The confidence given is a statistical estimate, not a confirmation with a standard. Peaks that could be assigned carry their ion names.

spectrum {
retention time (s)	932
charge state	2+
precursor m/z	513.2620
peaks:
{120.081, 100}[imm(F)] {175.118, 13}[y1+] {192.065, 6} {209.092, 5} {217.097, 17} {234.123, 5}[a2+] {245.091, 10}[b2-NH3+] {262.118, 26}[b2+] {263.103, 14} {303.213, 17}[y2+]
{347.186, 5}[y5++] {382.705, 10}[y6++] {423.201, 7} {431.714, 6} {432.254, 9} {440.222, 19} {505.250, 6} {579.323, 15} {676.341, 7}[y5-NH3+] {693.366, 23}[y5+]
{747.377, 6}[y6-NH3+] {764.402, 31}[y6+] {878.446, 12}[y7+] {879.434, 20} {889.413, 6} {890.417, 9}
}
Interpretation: FNAM[Oxidation]KDKR - almost certain
Elemental formula: C43H72N14O13S
Precursor mass error: -2.9 ppm
Share of listed intensity explained: 65%
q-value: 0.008
Protein: Tail-specific protease (prc, P23865)
Stretches of unproven order: M4-D6

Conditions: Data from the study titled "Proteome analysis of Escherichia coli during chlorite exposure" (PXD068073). Sampled organism(s): Escherichia coli. Digestion was done with trypsin. The data come from Orbitrap Astral.